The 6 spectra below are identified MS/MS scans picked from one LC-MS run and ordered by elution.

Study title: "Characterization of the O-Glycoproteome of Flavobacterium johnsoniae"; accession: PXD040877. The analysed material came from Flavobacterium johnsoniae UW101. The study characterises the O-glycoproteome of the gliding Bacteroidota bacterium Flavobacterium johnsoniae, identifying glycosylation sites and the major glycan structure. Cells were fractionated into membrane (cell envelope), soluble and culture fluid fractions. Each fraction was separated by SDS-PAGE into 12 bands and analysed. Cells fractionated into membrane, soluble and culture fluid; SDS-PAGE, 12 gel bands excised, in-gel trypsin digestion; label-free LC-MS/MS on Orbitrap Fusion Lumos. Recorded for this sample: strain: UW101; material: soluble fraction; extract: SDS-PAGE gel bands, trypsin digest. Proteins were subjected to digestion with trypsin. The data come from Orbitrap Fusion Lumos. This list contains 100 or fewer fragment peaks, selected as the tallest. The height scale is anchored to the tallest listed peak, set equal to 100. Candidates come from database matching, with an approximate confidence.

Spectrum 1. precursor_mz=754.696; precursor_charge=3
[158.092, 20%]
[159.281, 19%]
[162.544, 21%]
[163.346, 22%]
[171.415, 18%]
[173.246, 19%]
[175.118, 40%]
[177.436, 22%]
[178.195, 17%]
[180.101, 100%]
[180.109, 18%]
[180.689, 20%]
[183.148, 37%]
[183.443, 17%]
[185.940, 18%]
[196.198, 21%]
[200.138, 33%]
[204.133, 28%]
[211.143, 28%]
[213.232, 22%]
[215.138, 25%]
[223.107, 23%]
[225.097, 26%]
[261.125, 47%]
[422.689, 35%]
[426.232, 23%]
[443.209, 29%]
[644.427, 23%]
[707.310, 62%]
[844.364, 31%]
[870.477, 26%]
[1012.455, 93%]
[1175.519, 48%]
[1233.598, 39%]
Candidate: IM(+15.99)TLADDVIVYPAHGAGSAC(+57.02)GK
Confidence: 0.90
Calculated mass: 2261.0820 Da; Bond coverage: 6 of 21; Neutral mass: 2261.066 Da
Peak identities:
204.133	y2
261.125	b2
422.689	y9 2+
443.209	int DDVI
707.310	y8
844.364	y9
1012.455	y11
1175.519	y12

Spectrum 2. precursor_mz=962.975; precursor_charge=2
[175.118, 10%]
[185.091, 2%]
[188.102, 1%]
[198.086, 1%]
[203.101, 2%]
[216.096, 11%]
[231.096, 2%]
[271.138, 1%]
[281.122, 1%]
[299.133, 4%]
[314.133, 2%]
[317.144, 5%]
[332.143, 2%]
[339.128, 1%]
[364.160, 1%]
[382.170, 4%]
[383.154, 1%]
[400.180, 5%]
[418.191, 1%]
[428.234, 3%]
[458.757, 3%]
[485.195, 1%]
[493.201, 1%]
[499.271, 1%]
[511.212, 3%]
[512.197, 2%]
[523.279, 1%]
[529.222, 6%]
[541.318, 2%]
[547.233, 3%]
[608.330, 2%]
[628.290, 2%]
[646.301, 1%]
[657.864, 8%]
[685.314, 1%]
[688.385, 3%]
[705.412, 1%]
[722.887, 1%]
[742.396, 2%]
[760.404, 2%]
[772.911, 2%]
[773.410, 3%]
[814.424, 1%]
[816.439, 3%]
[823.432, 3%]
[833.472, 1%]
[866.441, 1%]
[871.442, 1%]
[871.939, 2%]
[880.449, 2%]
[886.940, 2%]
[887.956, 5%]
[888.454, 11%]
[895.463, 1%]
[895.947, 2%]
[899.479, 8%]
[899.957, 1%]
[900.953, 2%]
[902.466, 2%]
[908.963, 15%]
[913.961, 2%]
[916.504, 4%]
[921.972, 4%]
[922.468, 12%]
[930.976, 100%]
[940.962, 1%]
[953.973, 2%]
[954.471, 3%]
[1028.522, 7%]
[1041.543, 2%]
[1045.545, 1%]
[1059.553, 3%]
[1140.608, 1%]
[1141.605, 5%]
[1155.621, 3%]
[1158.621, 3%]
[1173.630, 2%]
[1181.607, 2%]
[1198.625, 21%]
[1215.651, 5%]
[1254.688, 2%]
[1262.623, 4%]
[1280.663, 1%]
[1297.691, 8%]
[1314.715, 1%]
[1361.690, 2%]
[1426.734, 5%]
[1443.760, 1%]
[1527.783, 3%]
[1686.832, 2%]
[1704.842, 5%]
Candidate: TNTTEVGLEM(+15.99)QFLNRR
Confidence: 0.99
Calculated mass: 1923.9473 Da; Bond coverage: 8 of 15; Neutral mass: 1923.935 Da
Peak identities:
175.118	y1
188.102	a2
198.086	b2-H2O
216.096	b2
299.133	b3-H2O
317.144	b3
400.180	b4-H2O
418.191	b4
428.234	y3-NH3
529.222	b5-H2O
541.318	y4-NH3
547.233	b5
628.290	b6-H2O
646.301	b6
685.314	b7-H2O
688.385	y5-NH3
705.412	y5
816.439	y6-NH3
833.472	y6
916.504	y7-CH4SO
930.976	p-CH4SO 2+
953.973	p-H2O 2+
954.471	p-NH3 2+
1045.545	y8-CH4SO
1215.651	y10-CH4SO
1262.623	y10-NH3
1314.715	y11-CH4SO
1361.690	y11-NH3
1443.760	y12-CH4SO
1686.832	b15-CH4SO

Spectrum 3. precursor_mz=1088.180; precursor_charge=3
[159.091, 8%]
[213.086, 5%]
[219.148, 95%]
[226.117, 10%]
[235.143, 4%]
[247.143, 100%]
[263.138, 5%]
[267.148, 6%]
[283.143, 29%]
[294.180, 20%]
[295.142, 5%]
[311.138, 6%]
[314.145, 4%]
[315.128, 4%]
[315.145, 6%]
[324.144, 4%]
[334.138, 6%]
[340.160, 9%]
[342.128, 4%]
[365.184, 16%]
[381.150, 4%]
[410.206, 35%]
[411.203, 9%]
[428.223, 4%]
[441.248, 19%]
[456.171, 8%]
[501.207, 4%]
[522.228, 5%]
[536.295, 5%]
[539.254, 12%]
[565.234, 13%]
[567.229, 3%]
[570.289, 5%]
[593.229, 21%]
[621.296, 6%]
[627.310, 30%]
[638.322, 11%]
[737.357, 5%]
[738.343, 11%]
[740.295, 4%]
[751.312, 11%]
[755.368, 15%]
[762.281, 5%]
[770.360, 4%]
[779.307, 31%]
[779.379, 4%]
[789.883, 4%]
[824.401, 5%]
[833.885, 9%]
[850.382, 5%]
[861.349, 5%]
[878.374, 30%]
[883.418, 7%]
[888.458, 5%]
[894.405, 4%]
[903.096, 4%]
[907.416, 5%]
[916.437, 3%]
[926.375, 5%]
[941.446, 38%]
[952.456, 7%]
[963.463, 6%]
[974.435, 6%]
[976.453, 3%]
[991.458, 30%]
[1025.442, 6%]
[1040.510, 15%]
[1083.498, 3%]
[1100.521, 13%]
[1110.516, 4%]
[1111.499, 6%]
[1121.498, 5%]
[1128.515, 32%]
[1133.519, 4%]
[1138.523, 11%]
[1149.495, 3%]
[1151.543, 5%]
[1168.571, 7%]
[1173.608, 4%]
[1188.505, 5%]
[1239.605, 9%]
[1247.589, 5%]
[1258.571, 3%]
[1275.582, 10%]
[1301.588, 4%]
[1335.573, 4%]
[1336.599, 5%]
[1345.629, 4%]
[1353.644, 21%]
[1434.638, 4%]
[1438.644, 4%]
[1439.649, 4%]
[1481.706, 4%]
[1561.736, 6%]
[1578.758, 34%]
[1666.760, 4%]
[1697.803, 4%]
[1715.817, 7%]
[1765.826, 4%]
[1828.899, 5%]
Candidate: FVYFPDENHWVLHPQNAQVWQGEFFK
Confidence: 0.99
Calculated mass: 3261.5461 Da; Bond coverage: 19 of 25; Neutral mass: 3261.518 Da
Peak identities:
159.091	imm(W)
213.086	int PD
219.148	a2
226.117	int PQ
235.143	int VY-CO
247.143	b2
263.138	int VY
267.148	int FF-CO
283.143	int YF-CO
294.180	y2
295.142	int FF
311.138	int YF
314.145	int QNA
315.128	int QGE
315.145	int WQ
324.144	int HW
334.138	int GEF
340.160	int PQN
342.128	int PDE
381.150	int ENH
410.206	b3
441.248	y3
456.171	int PDEN
501.207	int WQGE
536.295	int HWVL
539.254	int PQNAQ
567.229	int ENHW
570.289	y4
593.229	int PDENH
627.310	y5
638.322	int PQNAQV
737.357	y6-H2O
738.343	y6-NH3
755.368	y6
779.307	int PDENHW
789.883	y13 2+
833.885	b13-H2O 2+
941.446	y7
1040.510	y8
1121.498	a9
1149.495	b9
1151.543	y9-NH3
1168.571	y9
1239.605	y10
1247.589	y20 2+
1335.573	b10
1353.644	y11
1434.638	b11
1481.706	y12
1561.736	y13-NH3
1578.758	y13
1666.760	b13-H2O
1697.803	y14-H2O
1715.817	y14
1828.899	y15

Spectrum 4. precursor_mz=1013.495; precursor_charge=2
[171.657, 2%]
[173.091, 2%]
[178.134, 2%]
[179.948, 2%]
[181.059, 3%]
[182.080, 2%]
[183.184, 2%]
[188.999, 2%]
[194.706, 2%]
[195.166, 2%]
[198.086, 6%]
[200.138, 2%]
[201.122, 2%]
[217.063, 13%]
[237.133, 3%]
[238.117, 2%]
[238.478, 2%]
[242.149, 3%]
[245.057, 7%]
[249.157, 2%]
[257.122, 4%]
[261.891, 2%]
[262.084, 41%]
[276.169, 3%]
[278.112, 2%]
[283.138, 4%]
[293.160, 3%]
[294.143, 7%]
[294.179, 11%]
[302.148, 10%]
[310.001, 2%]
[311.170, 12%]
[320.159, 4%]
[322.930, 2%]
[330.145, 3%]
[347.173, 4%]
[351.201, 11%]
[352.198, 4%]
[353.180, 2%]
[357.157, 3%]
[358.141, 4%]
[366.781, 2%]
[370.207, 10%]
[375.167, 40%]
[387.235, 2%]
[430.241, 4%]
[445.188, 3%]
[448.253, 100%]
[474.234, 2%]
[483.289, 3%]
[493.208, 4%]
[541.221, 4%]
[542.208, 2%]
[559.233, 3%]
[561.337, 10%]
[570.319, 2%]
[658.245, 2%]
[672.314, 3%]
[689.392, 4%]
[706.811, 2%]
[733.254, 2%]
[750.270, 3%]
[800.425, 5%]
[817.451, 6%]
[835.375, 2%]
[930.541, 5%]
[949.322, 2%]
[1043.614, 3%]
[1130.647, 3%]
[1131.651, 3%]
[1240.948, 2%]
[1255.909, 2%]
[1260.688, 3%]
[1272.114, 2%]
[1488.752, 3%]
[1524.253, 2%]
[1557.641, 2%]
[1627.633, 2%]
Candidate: M(+15.99)NLYNDESLIQQIPGFK
Confidence: 0.99
Calculated mass: 2024.9877 Da; Bond coverage: 12 of 16; Neutral mass: 2024.975 Da
Peak identities:
198.086	b2-CH4SO
201.122	int SL
242.149	int IQ
245.057	b2-NH3
257.122	int QQ
262.084	b2
276.169	y2-H2O
278.112	int YN
294.179	y2
302.148	int PGF
311.170	b3-CH4SO
347.173	a3
351.201	y3
357.157	b3-H2O
358.141	b3-NH3
370.207	int IQQ
375.167	b3
430.241	y4-H2O
445.188	int DESL
448.253	y4
474.234	b4-CH4SO
483.289	int LIQQ
561.337	y5
689.392	y6
750.270	b6-NH3
800.425	y7-NH3
817.451	y7
930.541	y8
1043.614	y9
1130.647	y10
1131.651	y10 isotope
1488.752	y13

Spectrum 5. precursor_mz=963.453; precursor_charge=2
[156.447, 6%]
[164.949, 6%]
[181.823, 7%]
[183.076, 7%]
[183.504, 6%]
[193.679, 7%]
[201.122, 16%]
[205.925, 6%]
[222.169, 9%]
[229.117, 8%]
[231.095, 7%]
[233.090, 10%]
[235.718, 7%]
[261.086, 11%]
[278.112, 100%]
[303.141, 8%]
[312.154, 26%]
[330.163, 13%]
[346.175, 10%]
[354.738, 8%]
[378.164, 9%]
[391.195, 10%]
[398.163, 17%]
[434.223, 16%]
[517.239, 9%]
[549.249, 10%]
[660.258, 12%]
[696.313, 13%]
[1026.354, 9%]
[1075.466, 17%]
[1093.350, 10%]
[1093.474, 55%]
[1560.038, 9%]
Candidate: YNILDTLPDNAFDDATK
Confidence: 0.90
Calculated mass: 1924.9054 Da; Bond coverage: 6 of 16; Neutral mass: 1924.891 Da
Peak identities:
201.122	int LD-CO
229.117	int LD
261.086	b2-NH3
278.112	b2
312.154	int LDT-H2O
330.163	int LDT
391.195	b3
398.163	int PDNA
434.223	y4
549.249	y5
660.258	int PDNAFD
696.313	y6
1075.466	y10-H2O
1093.474	y10

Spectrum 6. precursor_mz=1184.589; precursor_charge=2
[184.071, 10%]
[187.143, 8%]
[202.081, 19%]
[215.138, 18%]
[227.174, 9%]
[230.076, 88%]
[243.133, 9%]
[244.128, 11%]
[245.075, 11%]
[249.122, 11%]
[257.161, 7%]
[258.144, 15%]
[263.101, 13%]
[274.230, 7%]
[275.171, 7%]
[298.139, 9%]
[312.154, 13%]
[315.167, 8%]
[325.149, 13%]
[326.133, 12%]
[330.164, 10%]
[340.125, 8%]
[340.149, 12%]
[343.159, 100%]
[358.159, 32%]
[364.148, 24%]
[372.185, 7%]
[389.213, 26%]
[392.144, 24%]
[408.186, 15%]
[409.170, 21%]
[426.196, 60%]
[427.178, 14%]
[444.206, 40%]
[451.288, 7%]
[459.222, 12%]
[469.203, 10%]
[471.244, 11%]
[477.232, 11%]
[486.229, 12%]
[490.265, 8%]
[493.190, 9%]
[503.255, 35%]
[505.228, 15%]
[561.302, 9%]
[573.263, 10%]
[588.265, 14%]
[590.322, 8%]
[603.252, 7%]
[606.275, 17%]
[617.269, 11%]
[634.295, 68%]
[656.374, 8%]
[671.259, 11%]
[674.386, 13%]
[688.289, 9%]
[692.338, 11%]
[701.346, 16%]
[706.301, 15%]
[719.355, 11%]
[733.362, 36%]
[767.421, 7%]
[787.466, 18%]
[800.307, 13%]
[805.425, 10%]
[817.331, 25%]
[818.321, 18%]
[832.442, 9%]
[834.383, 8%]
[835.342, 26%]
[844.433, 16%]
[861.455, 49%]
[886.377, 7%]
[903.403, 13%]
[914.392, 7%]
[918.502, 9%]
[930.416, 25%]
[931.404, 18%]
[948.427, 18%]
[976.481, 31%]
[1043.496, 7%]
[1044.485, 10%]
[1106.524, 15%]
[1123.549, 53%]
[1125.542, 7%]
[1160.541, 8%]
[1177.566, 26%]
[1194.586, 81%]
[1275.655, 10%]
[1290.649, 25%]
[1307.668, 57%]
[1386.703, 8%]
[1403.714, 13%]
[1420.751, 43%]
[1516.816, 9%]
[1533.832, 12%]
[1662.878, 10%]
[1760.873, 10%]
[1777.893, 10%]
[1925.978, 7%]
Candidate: NDLTFDELLLAFDKVMNNQK
Confidence: 0.99
Calculated mass: 2367.1780 Da; Bond coverage: 17 of 19; Neutral mass: 2367.163 Da
Peak identities:
187.143	int LT-CO
202.081	a2
215.138	int LT
227.174	int LL
230.076	b2
243.133	int EL
244.128	int DK
245.075	int DE
249.122	int TF
257.161	y2-H2O
258.144	y2-NH3
263.101	int FD
275.171	y2
312.154	int DLT-H2O
315.167	a3
325.149	b3-H2O
326.133	b3-NH3
330.164	int DLT
340.149	int DEL-H2O
343.159	b3
358.159	int DEL
364.148	int TFD
372.185	y3-NH3
389.213	y3
392.144	int FDE
426.196	b4-H2O
427.178	b4-NH3
444.206	b4
471.244	int DELL
477.232	int DLTF
486.229	y4-NH3
490.265	int FDKV
493.190	int TFDE
503.255	y4
505.228	int FDEL
573.263	b5-H2O
617.269	y5-NH3
634.295	y5
688.289	b6-H2O
706.301	b6
733.362	y6
767.421	y13 2+
817.331	b7-H2O
818.321	b7-NH3
835.342	b7
844.433	y7-NH3
861.455	y7
930.416	b8-H2O
931.404	b8-NH3
948.427	b8
976.481	y8
1043.496	b9-H2O
1044.485	b9-NH3
1106.524	y9-NH3
1123.549	y9
1177.566	y10-NH3
1194.586	y10
1290.649	y11-NH3
1307.668	y11
1403.714	y12-NH3
1420.751	y12
1516.816	y13-NH3
1533.832	y13
1662.878	y14
1760.873	y15-NH3
1777.893	y15